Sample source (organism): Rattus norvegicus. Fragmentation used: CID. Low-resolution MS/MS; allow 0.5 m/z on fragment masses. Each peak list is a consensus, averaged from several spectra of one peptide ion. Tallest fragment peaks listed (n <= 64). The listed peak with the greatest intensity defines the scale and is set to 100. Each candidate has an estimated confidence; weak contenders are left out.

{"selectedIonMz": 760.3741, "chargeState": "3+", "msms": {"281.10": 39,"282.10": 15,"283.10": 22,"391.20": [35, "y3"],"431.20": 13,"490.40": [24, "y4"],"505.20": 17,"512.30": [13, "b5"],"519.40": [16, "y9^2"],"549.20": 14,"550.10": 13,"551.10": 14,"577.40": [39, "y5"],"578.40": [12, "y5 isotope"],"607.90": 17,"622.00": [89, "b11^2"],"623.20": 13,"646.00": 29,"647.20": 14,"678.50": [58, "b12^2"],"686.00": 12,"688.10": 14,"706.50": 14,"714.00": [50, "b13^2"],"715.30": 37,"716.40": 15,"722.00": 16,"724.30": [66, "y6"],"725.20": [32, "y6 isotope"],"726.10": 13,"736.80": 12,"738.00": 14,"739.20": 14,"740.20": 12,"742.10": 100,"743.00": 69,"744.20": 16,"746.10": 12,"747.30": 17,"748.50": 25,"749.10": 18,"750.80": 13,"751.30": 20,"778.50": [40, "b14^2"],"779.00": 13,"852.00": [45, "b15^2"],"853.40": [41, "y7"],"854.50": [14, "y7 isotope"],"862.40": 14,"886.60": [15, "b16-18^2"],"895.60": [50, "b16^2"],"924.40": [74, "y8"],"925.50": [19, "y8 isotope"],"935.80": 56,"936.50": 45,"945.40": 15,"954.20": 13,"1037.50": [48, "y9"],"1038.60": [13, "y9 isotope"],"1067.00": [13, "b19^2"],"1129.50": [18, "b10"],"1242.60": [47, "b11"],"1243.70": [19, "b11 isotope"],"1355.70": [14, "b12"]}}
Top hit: DPEGLFLQDNIIAEFSVDEK, probability 0.90
Elemental formula: C102H155N23O36
Calculated mass: 2278.1005 Da